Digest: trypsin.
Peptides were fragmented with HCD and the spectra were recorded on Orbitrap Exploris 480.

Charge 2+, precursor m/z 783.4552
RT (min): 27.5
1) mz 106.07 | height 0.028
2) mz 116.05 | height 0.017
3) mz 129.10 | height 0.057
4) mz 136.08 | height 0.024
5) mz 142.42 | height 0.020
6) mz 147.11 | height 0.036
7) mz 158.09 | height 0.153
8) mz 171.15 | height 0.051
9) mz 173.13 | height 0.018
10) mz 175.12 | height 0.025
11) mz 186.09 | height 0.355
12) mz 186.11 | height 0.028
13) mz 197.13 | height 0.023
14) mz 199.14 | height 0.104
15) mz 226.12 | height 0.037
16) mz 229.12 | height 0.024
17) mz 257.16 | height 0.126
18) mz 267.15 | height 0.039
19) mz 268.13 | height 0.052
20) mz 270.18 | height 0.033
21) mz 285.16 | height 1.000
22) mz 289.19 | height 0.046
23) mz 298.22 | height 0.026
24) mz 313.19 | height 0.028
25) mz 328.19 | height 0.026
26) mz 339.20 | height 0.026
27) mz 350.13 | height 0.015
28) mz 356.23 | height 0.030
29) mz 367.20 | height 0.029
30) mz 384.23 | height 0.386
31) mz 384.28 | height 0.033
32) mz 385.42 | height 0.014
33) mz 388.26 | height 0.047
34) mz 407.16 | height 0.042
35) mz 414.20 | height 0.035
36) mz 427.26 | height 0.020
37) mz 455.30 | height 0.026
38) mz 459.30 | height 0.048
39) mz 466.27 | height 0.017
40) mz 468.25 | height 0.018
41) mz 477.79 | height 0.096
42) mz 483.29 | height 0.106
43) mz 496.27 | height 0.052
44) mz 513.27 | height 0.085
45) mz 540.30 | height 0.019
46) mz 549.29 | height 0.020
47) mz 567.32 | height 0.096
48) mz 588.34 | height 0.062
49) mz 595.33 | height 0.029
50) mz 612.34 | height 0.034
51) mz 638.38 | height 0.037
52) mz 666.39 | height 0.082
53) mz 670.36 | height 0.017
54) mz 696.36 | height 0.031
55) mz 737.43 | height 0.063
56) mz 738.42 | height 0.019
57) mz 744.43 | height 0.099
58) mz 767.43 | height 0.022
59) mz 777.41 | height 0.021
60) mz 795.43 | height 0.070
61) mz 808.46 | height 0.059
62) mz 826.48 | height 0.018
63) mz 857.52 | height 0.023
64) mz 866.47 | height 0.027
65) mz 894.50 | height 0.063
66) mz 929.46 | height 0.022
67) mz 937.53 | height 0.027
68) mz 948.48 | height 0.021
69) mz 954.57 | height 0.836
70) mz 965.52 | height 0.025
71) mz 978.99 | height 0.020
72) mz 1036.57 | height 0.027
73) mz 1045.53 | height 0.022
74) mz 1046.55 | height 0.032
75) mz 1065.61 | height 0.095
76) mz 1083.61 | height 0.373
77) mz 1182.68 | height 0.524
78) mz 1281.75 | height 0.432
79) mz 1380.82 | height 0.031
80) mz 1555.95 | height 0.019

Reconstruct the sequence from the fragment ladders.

The neutral mass calculated from the precursor m/z 783.4552 and charge 2+ is 1564.896 Da.

y-ion series, C-terminus onward, starting at 19.018 (water plus a proton):
y1 147.11: +128.09 = K
y3 289.19: +142.08 = a mass that would fit A + A
y4 388.26: +99.07 = V
y5 459.30: +71.04 = A
y6 588.34: +129.04 = E
y 744.43: +156.09 = a gap that could be R, or G + V
y 857.52: +113.09 = L/I
y 954.57: +97.05 = P
y 1083.61: +129.04 = E
y 1182.68: +99.07 = V
y 1281.75: +99.07 = V
y 1380.82: +99.07 = V
Mass difference, last y ion to MH+: 185.08 = a gap that could be A + N, or G + Q

b ions, from the N-terminus, starting at a proton (1.007):
b2 186.09: +185.08 = a gap that could be A + N, or G + Q
b3 285.16: +99.07 = V
b4 384.23: +99.07 = V
b5 483.29: +99.06 = V
b6 612.34: +129.05 = E

Combined: [185.08]VVVEPL[156.09]EAV[142.08]K. These steps give only the mass of each gap. I and L are not distinguished.

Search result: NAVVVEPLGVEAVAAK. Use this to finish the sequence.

Gap 185.08 -> NA (185.080)
Gap 156.09 -> GV (156.090)
Gap 142.08 -> AA (142.074)
Its calculated mass is 1564.882 Da, and the precursor gives 1564.896.

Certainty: almost certain
Labelled peaks: 129.10 [y1-H2O] | 147.11 [y1] | 158.09 [a2] | 171.15 [internal-VV-CO] | 186.09 [b2] | 199.14 [internal-VV] | 229.12 [internal-VE] | 257.16 [a3] | 267.15 [b3-H2O] | 268.13 [b3-NH3] | 270.18 [internal-AVV] | 285.16 [b3] | 289.19 [y3] | 298.22 [internal-VVV] | 313.19 [internal-AVAA] | 328.19 [internal-VVE] | 356.23 [a4] | 367.20 [b4-NH3] | 384.23 [b4] | 388.26 [y4] | 427.26 [internal-VVVE] | 455.30 [a5] | 459.30 [y5] | 466.27 [b5-NH3] | 477.79 [y10++] | 483.29 [b5] | 567.32 [internal-PLGVEA] | 588.34 [y6] | 612.34 [b6] | 744.43 [y8] | 857.52 [y9] | 954.57 [y10] | 1065.61 [y11-H2O] | 1083.61 [y11] | 1182.68 [y12] | 1281.75 [y13] | 1380.82 [y14]